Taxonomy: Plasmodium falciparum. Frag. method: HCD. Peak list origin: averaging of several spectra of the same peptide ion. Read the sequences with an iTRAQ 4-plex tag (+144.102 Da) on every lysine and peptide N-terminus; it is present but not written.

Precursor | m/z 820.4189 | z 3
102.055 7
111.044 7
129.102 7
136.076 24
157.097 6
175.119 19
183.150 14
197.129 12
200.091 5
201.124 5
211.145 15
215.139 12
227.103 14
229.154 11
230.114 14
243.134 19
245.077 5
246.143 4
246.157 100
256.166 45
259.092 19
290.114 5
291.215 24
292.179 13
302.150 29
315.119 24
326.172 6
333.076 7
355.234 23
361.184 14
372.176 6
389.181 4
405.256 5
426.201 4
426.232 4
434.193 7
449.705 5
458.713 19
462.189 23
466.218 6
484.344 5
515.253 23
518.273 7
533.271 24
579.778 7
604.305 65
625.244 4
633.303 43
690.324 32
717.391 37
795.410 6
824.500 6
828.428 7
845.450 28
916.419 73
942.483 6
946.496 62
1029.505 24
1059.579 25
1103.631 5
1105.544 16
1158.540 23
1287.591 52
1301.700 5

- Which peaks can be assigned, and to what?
  175.12  y1 +R
246.16  y2 +A
361.18  y3 +D
533.27  y5 +TA
604.31  y6 +A
717.39  y7 +L
845.45  y8 +Q
946.50  y9 +T
1059.58  y10 +L
1301.70  y12 +EI
292.18  b1 +F
518.27  b3 +PE
633.30  b4 +D
690.32  b5 +G
916.42  b7 +PE
1029.51  b8 +L
1158.54  b9 +E
1287.59  b10 +E
515.25  y5-H2O
828.43  y8-NH3
197.13  int(LT-H2O)
215.14  int(LT)
227.10  int(PE)
230.11  int(TQ)
243.13  int(EL)
245.08  int(ED)
259.09  int(EE)
372.18  int(ELE)
625.24  int(PEDGPE)
102.06  Imm-E

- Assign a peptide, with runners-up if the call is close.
  FPEDGPELEEILTQLATADAR (almost certain, 99%)